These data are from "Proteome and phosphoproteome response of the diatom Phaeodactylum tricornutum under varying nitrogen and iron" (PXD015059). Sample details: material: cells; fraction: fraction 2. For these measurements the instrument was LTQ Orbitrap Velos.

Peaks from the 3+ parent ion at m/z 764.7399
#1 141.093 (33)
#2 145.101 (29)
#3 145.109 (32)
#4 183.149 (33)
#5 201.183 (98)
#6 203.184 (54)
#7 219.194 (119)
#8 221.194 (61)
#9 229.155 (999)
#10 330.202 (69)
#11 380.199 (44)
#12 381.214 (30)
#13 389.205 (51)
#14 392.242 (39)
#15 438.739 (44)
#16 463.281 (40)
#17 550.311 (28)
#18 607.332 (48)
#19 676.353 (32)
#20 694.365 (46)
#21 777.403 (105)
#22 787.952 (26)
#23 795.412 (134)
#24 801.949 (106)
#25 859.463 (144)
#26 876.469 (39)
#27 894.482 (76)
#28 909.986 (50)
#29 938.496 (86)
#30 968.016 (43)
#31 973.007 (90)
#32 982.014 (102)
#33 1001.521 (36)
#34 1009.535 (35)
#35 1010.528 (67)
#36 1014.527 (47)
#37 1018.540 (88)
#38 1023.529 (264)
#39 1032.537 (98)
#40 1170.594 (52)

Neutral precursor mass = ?
2291.198 Da. Working: subtract the proton mass 1.00728 from the m/z, then multiply by 3.

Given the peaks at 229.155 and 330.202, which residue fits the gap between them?
Delta = 101.047; match: threonine (T) (residue mass 101.048).

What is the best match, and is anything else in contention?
{"[+304.2054]-SASGSTVEFK[+304.2054]DTGSTPI": 0.99}

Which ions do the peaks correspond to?
y2 229.155
y3 330.202
b1 392.242
b2 463.281
b3 550.311
b4 607.332
b5-H2O 676.353
b5 694.365
b6-H2O 777.403
b6 795.412
b10++ 801.949
b11++ 859.463
b7-H2O 876.469
b7 894.482
b12++ 909.986
b13++ 938.496
b14-H2O++ 973.007
b14++ 982.014
b8 1023.529
b15++ 1032.537
b9 1170.594

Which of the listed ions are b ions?
b1, b2, b3, b4, b5, b6, b7, b8, b9, b10, b11, b12, b13, b14 and b15.

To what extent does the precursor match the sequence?
Using the theoretical m/z of 764.7442, one obtains an error of -5.6 ppm.

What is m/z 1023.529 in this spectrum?
mz=1023.529; ion=b8; description=the first 8 residues (SASGSTVE), charge 1+

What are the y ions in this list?
y2 and y3.